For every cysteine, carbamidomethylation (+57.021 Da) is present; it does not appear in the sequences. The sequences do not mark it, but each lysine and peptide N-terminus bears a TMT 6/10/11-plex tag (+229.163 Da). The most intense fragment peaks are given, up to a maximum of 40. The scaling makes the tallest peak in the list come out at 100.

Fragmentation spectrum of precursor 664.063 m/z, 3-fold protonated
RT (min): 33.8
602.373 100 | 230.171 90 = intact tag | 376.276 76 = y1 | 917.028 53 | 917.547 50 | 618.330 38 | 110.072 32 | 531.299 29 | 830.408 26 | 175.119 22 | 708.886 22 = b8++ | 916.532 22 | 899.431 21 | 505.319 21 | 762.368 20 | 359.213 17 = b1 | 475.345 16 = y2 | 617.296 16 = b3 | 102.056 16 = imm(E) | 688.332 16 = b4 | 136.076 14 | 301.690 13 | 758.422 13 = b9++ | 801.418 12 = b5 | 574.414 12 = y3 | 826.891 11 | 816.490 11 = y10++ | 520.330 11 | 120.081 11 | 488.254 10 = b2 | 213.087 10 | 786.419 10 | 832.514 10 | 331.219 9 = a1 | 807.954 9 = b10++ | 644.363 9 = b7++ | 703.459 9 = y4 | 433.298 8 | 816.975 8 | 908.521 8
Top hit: EEEAIKEEVVK
Conf.: very strong
Not ruled out: none
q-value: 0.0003; Protein's organism: Homo sapiens; Order taken from the database: K6-E7

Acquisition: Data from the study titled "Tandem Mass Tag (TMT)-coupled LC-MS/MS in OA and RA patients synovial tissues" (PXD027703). This sample is of Homo sapiens origin. Conditions of this sample: run type: fraction series; material: synovial tissue; mixed groups: rheumatoid arthritis pools and osteoarthritis pools; extract: high pH reversed-phase peptide fraction. The proteins were cleaved with trypsin. How were the spectra acquired? On Q Exactive, using HCD.